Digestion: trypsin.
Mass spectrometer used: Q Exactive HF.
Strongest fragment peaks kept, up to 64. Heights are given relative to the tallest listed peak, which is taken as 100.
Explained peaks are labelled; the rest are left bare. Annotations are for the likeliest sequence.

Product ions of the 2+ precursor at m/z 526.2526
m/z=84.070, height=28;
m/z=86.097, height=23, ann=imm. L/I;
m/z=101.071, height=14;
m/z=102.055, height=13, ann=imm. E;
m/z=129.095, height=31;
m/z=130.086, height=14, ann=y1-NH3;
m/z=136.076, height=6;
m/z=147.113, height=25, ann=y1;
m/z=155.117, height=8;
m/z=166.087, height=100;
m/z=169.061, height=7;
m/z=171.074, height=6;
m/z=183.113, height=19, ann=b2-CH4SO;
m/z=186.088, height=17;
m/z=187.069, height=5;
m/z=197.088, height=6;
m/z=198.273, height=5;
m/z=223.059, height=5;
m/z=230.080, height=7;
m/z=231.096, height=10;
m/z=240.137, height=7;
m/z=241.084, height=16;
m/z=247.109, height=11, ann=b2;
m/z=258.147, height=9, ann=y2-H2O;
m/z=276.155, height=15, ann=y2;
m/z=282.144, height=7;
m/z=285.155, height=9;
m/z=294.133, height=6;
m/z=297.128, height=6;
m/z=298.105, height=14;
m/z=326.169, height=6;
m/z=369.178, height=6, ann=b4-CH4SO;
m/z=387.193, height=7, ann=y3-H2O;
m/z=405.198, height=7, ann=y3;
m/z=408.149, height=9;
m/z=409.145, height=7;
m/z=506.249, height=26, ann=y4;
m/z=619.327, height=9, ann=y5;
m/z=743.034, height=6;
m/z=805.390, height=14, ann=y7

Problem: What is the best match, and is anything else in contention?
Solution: {"VM(ox)GEITEEK": "confident"}